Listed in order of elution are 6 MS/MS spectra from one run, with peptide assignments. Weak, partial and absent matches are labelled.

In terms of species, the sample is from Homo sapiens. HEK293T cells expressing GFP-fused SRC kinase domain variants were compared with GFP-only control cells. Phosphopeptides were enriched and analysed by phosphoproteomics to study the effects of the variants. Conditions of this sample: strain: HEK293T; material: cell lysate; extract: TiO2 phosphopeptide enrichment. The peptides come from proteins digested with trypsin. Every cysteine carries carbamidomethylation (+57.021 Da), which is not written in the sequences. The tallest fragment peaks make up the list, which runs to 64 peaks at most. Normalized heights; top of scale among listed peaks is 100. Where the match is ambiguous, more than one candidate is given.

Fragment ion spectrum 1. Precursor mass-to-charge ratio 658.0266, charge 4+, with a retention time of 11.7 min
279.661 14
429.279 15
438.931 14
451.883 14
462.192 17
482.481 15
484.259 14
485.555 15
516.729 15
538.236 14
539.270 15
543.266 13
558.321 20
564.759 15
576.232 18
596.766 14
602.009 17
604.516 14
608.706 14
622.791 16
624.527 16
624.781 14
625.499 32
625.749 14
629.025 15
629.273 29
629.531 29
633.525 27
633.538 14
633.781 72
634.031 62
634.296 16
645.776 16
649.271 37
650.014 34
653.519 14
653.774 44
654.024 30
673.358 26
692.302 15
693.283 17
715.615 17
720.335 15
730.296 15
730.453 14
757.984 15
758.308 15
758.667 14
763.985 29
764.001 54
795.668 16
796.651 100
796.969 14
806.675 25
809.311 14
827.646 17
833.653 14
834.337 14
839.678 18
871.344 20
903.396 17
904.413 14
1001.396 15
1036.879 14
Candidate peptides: no peptide assigned

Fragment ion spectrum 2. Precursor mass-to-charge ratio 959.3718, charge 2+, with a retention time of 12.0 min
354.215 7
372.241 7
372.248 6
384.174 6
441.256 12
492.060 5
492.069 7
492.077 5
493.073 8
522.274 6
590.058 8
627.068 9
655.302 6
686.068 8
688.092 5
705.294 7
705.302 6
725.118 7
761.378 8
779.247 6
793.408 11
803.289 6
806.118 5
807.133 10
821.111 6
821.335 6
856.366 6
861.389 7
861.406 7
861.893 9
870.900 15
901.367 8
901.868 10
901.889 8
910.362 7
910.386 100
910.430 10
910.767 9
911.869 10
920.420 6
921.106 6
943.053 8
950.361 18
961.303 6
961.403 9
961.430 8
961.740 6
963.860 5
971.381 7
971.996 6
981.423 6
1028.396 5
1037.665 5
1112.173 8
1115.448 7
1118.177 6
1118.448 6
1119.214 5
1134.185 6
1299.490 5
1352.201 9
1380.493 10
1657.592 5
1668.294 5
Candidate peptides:
* SRKS[Phospho]PS[Phospho]PAGGGSS[Phospho]PYSR	0.60
* SRKS[Phospho]PS[Phospho]PAGGGS[Phospho]SPYSR	0.15
Annotation for the leading candidate: b3 372.24; b4-H3PO4 441.26; y4 522.27; b6-H3PO4 705.30; b6 803.29; p-H3PO4++ 910.39; y10-H3PO4 920.42; p-H2O++ 950.36; b8 971.38; b9 1028.40; y11 1115.45; y15-NH3 1657.59

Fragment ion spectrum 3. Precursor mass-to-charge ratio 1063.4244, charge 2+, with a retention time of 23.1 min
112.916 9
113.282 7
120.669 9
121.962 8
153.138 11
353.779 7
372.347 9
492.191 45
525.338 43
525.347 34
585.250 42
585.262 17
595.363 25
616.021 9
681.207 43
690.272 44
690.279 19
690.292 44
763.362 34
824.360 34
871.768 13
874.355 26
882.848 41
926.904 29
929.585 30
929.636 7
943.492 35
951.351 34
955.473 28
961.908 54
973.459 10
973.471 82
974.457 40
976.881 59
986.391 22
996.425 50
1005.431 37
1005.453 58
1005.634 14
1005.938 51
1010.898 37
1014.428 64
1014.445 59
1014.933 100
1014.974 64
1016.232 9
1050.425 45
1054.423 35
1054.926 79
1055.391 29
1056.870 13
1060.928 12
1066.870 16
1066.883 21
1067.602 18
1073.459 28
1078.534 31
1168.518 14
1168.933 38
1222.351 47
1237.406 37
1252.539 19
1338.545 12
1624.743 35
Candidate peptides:
* KPVTVS[Phospho]PTT[Phospho]PTS[Phospho]PTEGEAS	0.45
* KPVTVS[Phospho]PT[Phospho]TPTS[Phospho]PTEGEAS	0.20
* KPVTVSPT[Phospho]T[Phospho]PTS[Phospho]PTEGEAS	0.10
Annotation for the leading candidate: y5 492.19; b5 525.34; internal-PTEGEA 585.25; y7 690.29; b18-H3PO4++ 961.91; b9-H3PO4 973.47; b18++ 1010.90; p-H3PO4++ 1014.43; p-H3PO4++ iso1 1014.93; p-H2O++ 1054.42; p-H2O++ iso1 1054.93; y10 1055.39

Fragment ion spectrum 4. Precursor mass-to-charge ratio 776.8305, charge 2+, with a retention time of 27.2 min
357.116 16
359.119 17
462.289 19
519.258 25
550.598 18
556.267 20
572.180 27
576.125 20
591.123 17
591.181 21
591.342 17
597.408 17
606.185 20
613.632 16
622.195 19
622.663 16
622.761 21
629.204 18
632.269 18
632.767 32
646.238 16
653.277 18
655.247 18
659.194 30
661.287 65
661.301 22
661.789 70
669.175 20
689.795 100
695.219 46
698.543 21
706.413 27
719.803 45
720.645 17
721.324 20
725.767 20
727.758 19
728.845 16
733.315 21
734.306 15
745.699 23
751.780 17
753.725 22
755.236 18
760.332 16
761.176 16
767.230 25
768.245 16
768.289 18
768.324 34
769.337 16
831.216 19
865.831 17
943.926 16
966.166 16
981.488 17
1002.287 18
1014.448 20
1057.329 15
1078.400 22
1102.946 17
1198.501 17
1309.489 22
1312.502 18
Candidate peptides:
* SSGPY[Phospho]GGGGQYFAKP	0.75
Annotation: b5 572.18; b6 629.20; y12++ 661.29; y12++ iso1 661.79; y13++ 689.80; y14++ 733.32; p-NH3++ 768.32; y10 981.49; b13 1309.49

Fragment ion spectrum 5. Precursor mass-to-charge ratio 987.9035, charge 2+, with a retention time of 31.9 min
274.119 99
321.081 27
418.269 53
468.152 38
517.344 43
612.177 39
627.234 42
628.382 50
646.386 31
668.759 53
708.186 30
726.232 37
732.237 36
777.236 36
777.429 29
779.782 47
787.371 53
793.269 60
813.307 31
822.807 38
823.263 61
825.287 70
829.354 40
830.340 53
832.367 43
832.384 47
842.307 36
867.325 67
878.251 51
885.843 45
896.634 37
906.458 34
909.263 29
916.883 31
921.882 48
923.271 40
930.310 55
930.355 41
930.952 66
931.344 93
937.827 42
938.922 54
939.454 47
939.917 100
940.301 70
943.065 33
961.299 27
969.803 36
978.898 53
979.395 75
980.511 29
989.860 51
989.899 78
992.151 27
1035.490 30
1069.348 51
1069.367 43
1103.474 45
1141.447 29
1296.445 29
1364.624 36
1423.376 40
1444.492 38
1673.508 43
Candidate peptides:
* SGS[Phospho]PSDNSGAEEMEVSLAK	0.50
* S[Phospho]GSPSDNSGAEEMEVSLAK	0.45
Annotation for the leading candidate: y4 418.27; y5 517.34; b7-H3PO4 627.23; y6 646.39; b7-NH3 708.19; y7 777.43; y16++ 832.38; y8 906.46; b10-NH3 923.27; p-H3PO4++ 938.92; b10 940.30; p-H2O++ 978.90; p-NH3++ 979.40; y9 1035.49; b11 1069.35; y13 1364.62

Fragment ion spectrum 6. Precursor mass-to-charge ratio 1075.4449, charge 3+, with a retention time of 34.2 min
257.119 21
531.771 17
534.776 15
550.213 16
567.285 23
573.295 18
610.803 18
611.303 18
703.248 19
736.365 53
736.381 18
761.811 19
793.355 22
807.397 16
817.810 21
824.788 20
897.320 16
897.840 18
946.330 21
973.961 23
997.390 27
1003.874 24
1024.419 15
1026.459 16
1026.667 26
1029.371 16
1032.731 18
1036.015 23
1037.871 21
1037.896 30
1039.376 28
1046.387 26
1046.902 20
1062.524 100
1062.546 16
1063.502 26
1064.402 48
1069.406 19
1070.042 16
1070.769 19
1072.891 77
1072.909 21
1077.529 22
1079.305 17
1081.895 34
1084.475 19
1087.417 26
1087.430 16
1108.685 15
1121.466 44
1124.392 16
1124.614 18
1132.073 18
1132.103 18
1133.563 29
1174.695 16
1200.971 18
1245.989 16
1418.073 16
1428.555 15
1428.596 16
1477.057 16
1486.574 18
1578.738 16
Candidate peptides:
* EEGAY[Phospho]ETGSGGAEEEAEDLSAPSAAYTAEPR	0.45
* EEGAYETGS[Phospho]GGAEEEAEDLSAPSAAYTAEPR	0.05
* EEGAYET[Phospho]GSGGAEEEAEDLSAPSAAYTAEPR	0.05
Annotation for the leading candidate: y10++ 531.77; y11++ 567.29; y5 573.30; y12++ 610.80; y12++ iso1 611.30; y6 736.37; y7 807.40; y10 1062.52; y11 1133.56